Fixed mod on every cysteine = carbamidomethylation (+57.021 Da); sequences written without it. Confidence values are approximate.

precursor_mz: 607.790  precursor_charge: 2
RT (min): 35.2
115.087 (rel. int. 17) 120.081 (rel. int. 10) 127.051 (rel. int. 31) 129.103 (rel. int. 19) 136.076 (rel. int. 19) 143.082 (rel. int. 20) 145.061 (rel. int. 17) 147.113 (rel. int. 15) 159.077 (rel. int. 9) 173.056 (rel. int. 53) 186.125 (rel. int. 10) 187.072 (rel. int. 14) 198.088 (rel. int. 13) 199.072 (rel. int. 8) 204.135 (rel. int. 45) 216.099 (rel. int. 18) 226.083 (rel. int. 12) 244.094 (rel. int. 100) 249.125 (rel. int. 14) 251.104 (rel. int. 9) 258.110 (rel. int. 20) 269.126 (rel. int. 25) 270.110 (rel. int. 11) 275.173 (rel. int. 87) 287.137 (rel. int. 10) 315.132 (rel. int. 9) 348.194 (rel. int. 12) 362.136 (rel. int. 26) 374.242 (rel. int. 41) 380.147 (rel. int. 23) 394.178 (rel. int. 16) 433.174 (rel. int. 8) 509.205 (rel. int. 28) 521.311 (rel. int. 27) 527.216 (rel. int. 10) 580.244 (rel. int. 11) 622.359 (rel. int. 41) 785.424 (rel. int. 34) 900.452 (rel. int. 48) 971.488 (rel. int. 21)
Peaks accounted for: internal-AA-CO = 115.09 | imm. F = 120.08 | y1-H2O = 129.10 | imm. Y = 136.08 | internal-AA = 143.08 | a2 = 145.06 | y1 = 147.11 | internal-DA-CO = 159.08 | b2 = 173.06 | y2-H2O = 186.13 | internal-DA = 187.07 | y2 = 204.14 | a3 = 216.10 | b3-H2O = 226.08 | b3 = 244.09 | internal-TF = 249.13 | internal-DAA = 258.11 | y3 = 275.17 | a4 = 287.14 | b4 = 315.13 | internal-TFV = 348.19 | internal-DYT-H2O = 362.14 | y4 = 374.24 | internal-DYT = 380.15 | y5 = 521.31 | internal-DYTF = 527.22 | y6 = 622.36 | y7 = 785.42 | y8 = 900.45 | y9 = 971.49
Match: GDAADYTFVAGK
Confidence in the match: 99%
Formula: C54H79N13O19
Monoisotopic mass: 1213.5615 Da
Matched intensity: 83%
Source protein: Titin (TTN, Q8WZ42)
Protein's organism: Homo sapiens

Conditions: The sample was taken from Homo sapiens. Recorded for this sample: clinical group: histologically normal; time: adult; material: heart; extract: basic reversed-phase peptide fractionation; method: basic reversed-phase fractionation, LTQ Orbitrap Velos; fraction: 23. Ions fragmented via HCD.